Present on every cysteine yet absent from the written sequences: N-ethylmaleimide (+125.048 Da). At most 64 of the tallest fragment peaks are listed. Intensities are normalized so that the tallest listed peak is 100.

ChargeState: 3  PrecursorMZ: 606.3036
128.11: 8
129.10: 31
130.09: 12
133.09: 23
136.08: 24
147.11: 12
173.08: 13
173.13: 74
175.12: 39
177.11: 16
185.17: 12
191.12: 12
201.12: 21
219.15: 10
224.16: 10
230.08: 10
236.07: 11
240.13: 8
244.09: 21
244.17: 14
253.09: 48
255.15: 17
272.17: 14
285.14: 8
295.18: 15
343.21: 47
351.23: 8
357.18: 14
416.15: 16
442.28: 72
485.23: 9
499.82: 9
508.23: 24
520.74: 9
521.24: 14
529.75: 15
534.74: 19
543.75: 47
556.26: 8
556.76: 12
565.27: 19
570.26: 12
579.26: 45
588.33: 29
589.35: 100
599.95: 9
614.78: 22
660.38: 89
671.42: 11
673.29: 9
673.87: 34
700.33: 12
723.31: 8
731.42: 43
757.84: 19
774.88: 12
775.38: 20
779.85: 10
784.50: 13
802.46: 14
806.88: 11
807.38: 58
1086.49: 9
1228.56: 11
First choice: DHYKELGGDAAAFVAPR - 0.99
Mass error: -0.8 ppm
Matched intensity: 55%
Backbone bonds with an ion: 11 of 16
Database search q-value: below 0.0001
Source protein: Protein clueless (clu, A1ZAB5)
Protein positions: 523-539
Organism: Drosophila melanogaster
Marked peaks:
175.12 y1
272.17 y2
343.21 y3
442.28 y4
589.35 y5
295.18 y5²⁺
660.38 y6
731.42 y7
802.46 y8
253.09 b2
416.15 b3
673.29 b5
508.23 b9²⁺
1086.49 b10
543.75 b10²⁺
579.26 b11²⁺
1228.56 b12
614.78 b12²⁺
255.15 y2-NH3
534.74 b10-H2O²⁺
570.26 b11-H2O²⁺
230.08 internal GGD
244.09 internal GDA
357.18 internal ELGG
136.08 immonium Y

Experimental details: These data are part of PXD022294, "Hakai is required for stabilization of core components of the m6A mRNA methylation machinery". Taxonomy: Drosophila melanogaster. The protein sample was treated with trypsin for digestion. Instrument used: Q Exactive Plus. Fragmentation used: HCD.